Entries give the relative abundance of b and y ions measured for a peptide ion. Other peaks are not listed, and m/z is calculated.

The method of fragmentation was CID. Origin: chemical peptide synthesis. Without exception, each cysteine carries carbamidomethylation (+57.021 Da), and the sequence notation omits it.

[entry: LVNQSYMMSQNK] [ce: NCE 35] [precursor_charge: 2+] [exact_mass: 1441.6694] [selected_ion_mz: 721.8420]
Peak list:
m/z: 213.160 Int.: 5 "b2"
m/z: 261.156 Int.: 16 "y2"
m/z: 327.203 Int.: 7 "b3"
m/z: 369.667 Int.: 12 "y6^2+"
m/z: 389.214 Int.: 13 "y3"
m/z: 451.199 Int.: 9 "y7^2+"
m/z: 455.261 Int.: 22 "b4"
m/z: 476.246 Int.: 92 "y4"
m/z: 494.715 Int.: 14 "y8^2+"
m/z: 542.293 Int.: 56 "b5"
m/z: 558.744 Int.: 17 "y9^2+"
m/z: 607.287 Int.: 78 "y5"
m/z: 615.766 Int.: 100 "y10^2+"
m/z: 665.300 Int.: 47 "y11^2+"
m/z: 705.357 Int.: 56 "b6"
m/z: 738.327 Int.: 70 "y6"
m/z: 836.397 Int.: 24 "b7"
m/z: 901.391 Int.: 74 "y7"
m/z: 967.438 Int.: 24 "b8"
m/z: 988.423 Int.: 84 "y8"
m/z: 1054.470 Int.: 16 "b9"
m/z: 1116.481 Int.: 23 "y9"
m/z: 1182.528 Int.: 20 "b10"
m/z: 1230.524 Int.: 62 "y10"
m/z: 1296.571 Int.: 33 "b11"
m/z: 1329.593 Int.: 3 "y11"
//

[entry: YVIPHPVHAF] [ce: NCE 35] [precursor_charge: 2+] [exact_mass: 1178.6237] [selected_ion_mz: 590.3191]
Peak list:
m/z: 166.086 Int.: 1 "y1"
m/z: 237.123 Int.: 5 "y2"
m/z: 263.139 Int.: 42 "b2"
m/z: 354.185 Int.: 17 "y6^2+"
m/z: 354.197 Int.: 17 "b6^2+"
m/z: 374.182 Int.: 4 "y3"
m/z: 376.223 Int.: 13 "b3"
m/z: 402.711 Int.: 22 "y7^2+"
m/z: 459.253 Int.: 31 "y8^2+"
m/z: 472.261 Int.: 19 "b8^2+"
m/z: 473.251 Int.: 5 "y4"
m/z: 473.276 Int.: 5 "b4"
m/z: 507.780 Int.: 51 "b9^2+"
m/z: 508.787 Int.: 8 "y9^2+"
m/z: 570.303 Int.: 23 "y5"
m/z: 610.335 Int.: 7 "b5"
m/z: 707.362 Int.: 4 "y6"
m/z: 707.388 Int.: 4 "b6"
m/z: 804.415 Int.: 100 "y7"
m/z: 806.456 Int.: 3 "b7"
m/z: 917.499 Int.: 15 "y8"
m/z: 943.515 Int.: 5 "b8"
m/z: 1014.552 Int.: 2 "b9"
m/z: 1016.568 Int.: 1 "y9"
//

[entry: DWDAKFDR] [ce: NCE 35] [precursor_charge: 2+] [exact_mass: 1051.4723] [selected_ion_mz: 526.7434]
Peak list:
m/z: 175.119 Int.: 8 "y1"
m/z: 283.158 Int.: 3 "y4^2+"
m/z: 290.146 Int.: 10 "y2"
m/z: 302.114 Int.: 13 "b2"
m/z: 308.640 Int.: 1 "b5^2+"
m/z: 318.677 Int.: 7 "y5^2+"
m/z: 376.190 Int.: 20 "y6^2+"
m/z: 382.174 Int.: 1 "b6^2+"
m/z: 417.140 Int.: 18 "b3"
m/z: 437.214 Int.: 25 "y3"
m/z: 439.688 Int.: 2 "b7^2+"
m/z: 469.230 Int.: 100 "y7^2+"
m/z: 488.178 Int.: 9 "b4"
m/z: 565.309 Int.: 16 "y4"
m/z: 616.273 Int.: 2 "b5"
m/z: 636.346 Int.: 33 "y5"
m/z: 751.373 Int.: 39 "y6"
m/z: 763.341 Int.: 11 "b6"
m/z: 878.368 Int.: 12 "b7"
m/z: 937.453 Int.: 1 "y7"
//

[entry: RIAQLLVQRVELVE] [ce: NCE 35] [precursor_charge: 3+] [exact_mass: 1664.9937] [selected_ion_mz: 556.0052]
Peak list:
m/z: 171.118 Int.: 1 "b3^2+"
m/z: 235.148 Int.: 1 "b4^2+"
m/z: 247.129 Int.: 11 "y2"
m/z: 270.192 Int.: 1 "b2"
m/z: 291.690 Int.: 1 "b5^2+"
m/z: 341.230 Int.: 1 "b3"
m/z: 348.232 Int.: 3 "b6^2+"
m/z: 360.213 Int.: 13 "y3"
m/z: 397.766 Int.: 5 "b7^2+"
m/z: 436.745 Int.: 4 "y7^2+"
m/z: 461.795 Int.: 2 "b8^2+"
m/z: 469.288 Int.: 1 "b4"
m/z: 486.280 Int.: 3 "y8^2+"
m/z: 489.255 Int.: 7 "y4"
m/z: 539.846 Int.: 9 "b9^2+"
m/z: 542.822 Int.: 1 "y9^2+"
m/z: 582.372 Int.: 3 "b5"
m/z: 588.324 Int.: 3 "y5"
m/z: 589.380 Int.: 25 "b10^2+"
m/z: 599.364 Int.: 1 "y10^2+"
m/z: 653.901 Int.: 51 "b11^2+"
m/z: 663.393 Int.: 1 "y11^2+"
m/z: 695.456 Int.: 3 "b6"
m/z: 710.443 Int.: 100 "b12^2+"
m/z: 744.425 Int.: 2 "y6"
m/z: 755.454 Int.: 1 "y13^2+"
m/z: 794.525 Int.: 1 "b7"
m/z: 872.484 Int.: 3 "y7"
m/z: 922.583 Int.: 1 "b8"
m/z: 971.552 Int.: 2 "y8"
m/z: 1084.636 Int.: 1 "y9"
m/z: 1197.720 Int.: 1 "y10"
//

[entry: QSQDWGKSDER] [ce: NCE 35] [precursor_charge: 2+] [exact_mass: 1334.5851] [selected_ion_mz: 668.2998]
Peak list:
m/z: 216.098 Int.: 4 "b2"
m/z: 304.162 Int.: 100 "y2"
m/z: 344.156 Int.: 4 "b3"
m/z: 346.172 Int.: 6 "y6^2+"
m/z: 415.693 Int.: 2 "b7^2+"
m/z: 419.188 Int.: 6 "y3"
m/z: 439.212 Int.: 34 "y7^2+"
m/z: 459.183 Int.: 17 "b4"
m/z: 459.209 Int.: 17 "b8^2+"
m/z: 506.221 Int.: 34 "y4"
m/z: 560.755 Int.: 11 "y9^2+"
m/z: 581.244 Int.: 12 "b10^2+"
m/z: 604.271 Int.: 38 "y10^2+"
m/z: 634.315 Int.: 17 "y5"
m/z: 691.337 Int.: 36 "y6"
m/z: 877.416 Int.: 30 "y7"
m/z: 917.411 Int.: 4 "b8"
m/z: 992.443 Int.: 11 "y8"
m/z: 1032.438 Int.: 24 "b9"
m/z: 1120.502 Int.: 2 "y9"
m/z: 1161.481 Int.: 16 "b10"
//